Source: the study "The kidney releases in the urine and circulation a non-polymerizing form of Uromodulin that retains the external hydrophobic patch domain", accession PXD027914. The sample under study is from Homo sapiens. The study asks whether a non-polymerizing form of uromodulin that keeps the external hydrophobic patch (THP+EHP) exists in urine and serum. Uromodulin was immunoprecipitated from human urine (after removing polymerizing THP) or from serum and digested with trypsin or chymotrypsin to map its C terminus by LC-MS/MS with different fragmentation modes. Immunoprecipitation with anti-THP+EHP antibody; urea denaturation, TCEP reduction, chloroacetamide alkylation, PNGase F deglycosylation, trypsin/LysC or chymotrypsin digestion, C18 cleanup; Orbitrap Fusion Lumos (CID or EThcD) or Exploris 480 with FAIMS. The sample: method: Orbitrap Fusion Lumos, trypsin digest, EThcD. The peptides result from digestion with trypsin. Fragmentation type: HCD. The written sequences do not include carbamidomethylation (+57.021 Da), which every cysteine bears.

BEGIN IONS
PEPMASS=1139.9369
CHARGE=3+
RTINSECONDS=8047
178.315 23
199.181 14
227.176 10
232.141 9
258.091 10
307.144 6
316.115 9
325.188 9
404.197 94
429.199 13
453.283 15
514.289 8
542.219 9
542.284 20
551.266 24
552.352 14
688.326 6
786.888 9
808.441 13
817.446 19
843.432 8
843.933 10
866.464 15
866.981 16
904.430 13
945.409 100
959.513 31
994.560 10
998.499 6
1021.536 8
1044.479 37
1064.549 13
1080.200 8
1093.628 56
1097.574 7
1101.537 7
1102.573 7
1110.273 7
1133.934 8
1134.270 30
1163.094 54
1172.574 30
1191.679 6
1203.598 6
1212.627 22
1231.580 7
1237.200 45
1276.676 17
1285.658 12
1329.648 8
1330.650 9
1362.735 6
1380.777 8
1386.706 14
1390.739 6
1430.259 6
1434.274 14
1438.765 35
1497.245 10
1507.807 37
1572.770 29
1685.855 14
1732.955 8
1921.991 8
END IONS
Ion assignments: a2 199.181, b2 227.176, int PC 258.091, y2 307.144, int EGE 316.115, int PNL 325.188, y3 404.197, int IEGE 429.199, int PNLK 453.283, a5 514.289, int PCHF 542.219, b5 542.284, y4 551.266, int PNLKV 552.352, y5 688.326, y13 2+ 786.888, b16-H2O 2+ 808.441, b16 2+ 817.446, y14 2+ 843.432, y14 2+ M+1 843.933, b8 866.464, b17 2+ 866.981, y7 945.409, b9 994.560, y28 3+ 1021.536, y8 1044.479, y29 3+ 1064.549, b10 1093.628, parent-H2O 3+ 1133.934, parent-NH3 3+ 1134.270, y21 2+ 1163.094, y9 1172.574, y22 2+ 1212.627, b24 2+ 1237.200, y23 2+ 1276.676, y10 1285.658, b13 1362.735, y11 1386.706, y26-NH3 2+ 1430.259, b27 2+ 1434.274, y26 2+ 1438.765, b28 2+ 1507.807, y13 1572.770, y14 1685.855, b17 1732.955
Likeliest peptide: IIEGEPNLKVPGN(+0.98)VTAVLGETLKVPCHFPCK
How sure: high, 95%
Modifications: deamidation on N13; Calculated mass: 3416.7836 Da; Mass error: +1.5 ppm; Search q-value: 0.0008; Measured neutral mass: 3416.789 Da